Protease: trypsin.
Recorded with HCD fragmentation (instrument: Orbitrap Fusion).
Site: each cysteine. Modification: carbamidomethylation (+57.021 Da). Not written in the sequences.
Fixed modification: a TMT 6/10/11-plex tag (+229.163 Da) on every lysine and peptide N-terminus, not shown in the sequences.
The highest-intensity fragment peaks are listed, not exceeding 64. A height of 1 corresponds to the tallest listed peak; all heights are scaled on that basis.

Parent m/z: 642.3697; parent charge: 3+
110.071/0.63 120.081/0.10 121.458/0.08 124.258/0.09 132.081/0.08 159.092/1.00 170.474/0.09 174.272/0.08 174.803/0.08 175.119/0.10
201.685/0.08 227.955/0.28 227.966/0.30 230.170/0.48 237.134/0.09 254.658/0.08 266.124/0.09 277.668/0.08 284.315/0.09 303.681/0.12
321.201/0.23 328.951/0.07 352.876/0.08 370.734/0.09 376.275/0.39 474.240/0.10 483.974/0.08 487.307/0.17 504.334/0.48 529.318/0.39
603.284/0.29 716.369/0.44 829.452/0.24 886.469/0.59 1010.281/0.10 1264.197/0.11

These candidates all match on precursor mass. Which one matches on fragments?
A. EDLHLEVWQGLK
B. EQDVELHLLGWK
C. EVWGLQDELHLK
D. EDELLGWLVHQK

Option D.

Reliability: 99%
Peak assignments: y(1)+ at 376.28, y(2)+ at 504.33, y(3)++ at 321.20, y(4)++ at 370.73, b(2)+ at 474.24, b(3)+ at 603.28, b(4)+ at 716.37, b(5)+ at 829.45, b(6)+ at 886.47, y(2)-NH3+ at 487.31, int. VH at 237.13, int. HQ at 266.12, H immonium at 110.07, W immonium at 159.09, cleaved tag at 230.17